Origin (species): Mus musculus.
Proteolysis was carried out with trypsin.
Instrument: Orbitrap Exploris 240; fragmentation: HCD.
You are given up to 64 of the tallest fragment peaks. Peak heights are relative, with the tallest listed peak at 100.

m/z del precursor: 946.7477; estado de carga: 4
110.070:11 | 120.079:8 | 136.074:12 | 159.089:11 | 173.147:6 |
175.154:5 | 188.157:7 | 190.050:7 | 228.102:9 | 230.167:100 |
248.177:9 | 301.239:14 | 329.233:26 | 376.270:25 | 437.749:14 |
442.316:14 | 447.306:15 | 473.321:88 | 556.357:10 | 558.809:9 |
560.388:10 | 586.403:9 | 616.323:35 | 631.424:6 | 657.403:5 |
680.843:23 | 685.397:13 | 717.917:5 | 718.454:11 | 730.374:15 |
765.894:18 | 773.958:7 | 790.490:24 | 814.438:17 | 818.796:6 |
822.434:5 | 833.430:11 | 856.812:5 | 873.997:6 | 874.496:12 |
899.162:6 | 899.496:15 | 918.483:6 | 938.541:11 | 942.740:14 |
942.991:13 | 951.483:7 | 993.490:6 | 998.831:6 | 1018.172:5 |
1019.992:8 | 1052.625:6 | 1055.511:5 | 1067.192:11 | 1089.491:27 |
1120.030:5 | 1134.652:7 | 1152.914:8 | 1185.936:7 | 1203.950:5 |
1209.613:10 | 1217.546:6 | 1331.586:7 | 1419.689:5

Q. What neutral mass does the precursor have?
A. 3782.962 Da, which is the difference m/z − 1.00728 multiplied by 4.

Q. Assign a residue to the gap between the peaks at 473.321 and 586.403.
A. The residue mass of leucine or isoleucine (L/I) is 113.084, which matches the gap of 113.082.

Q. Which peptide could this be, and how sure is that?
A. [TMT6plex]-VLNEEC[Carbamidomethyl]DQNWYK[TMT6plex]AELNGK[TMT6plex]DGFIPK[TMT6plex]
ID confidence: 99%

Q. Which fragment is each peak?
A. {"y1": 376.27, "y2": 473.32, "y3": 586.40, "y5": 790.49, "y10^2+": 773.96, "y12^2+": 874.00, "y13^2+": 1052.63, "y17^3+": 899.16, "b1": 329.23, "b2": 442.32, "b3": 556.36, "b4": 685.40, "b5": 814.44, "b7": 1089.49, "b8": 1217.55, "b9": 1331.59, "b19^3+": 998.83, "a1": 301.24, "a4": 657.40, "immonium F": 120.08, "immonium Y": 136.07, "immonium W": 159.09, "whole tag": 230.17, "y12^2+ iso1": 874.50, "y17^3+ iso1": 899.50}